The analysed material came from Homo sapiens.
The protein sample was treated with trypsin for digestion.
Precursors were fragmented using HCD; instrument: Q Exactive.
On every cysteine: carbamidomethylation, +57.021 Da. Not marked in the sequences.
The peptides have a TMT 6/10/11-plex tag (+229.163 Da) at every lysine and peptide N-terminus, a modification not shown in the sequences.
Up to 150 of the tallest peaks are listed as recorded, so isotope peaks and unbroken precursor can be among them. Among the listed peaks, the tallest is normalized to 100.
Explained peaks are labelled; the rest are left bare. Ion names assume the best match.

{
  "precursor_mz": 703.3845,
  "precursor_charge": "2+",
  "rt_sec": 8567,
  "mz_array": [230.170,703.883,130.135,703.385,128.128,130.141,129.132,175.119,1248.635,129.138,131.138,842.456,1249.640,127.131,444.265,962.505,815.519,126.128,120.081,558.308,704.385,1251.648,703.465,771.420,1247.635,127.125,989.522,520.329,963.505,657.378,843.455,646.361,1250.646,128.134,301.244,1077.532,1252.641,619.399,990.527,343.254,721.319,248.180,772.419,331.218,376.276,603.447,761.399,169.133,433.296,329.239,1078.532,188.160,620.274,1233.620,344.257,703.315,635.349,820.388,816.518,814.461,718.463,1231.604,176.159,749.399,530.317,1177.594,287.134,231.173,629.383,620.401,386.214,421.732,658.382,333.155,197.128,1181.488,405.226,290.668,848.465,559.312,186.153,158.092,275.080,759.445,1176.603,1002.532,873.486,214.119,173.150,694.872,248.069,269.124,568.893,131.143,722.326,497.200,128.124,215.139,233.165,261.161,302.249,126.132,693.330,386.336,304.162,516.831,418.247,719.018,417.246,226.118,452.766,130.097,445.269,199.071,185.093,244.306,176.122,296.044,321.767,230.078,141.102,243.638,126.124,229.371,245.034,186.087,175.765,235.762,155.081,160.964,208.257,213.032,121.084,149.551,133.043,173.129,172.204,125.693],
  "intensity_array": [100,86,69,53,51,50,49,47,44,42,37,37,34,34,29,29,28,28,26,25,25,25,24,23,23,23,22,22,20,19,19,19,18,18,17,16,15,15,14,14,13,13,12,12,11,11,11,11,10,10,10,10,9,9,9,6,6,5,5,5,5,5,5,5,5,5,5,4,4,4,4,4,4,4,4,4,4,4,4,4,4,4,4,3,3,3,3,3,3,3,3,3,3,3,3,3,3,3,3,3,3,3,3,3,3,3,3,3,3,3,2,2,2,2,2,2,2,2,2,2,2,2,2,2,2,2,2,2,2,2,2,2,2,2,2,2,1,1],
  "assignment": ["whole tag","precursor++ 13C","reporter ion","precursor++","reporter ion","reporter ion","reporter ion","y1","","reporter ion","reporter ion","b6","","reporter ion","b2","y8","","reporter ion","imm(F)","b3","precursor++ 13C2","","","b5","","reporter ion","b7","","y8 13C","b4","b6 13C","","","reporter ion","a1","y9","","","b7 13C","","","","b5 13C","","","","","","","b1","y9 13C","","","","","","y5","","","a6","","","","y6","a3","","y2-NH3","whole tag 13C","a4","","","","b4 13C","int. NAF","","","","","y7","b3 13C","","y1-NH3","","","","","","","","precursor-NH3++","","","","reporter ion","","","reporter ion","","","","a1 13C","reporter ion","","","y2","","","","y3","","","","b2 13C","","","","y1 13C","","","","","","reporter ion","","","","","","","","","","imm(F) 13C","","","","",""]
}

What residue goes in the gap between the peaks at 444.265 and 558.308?
Measured gap 114.043 versus residue mass 114.043: a match to asparagine (N).

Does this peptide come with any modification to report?
None to report.

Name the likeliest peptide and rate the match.
VDNVNAFIER
Match probability: 0.99
Could also be: n/a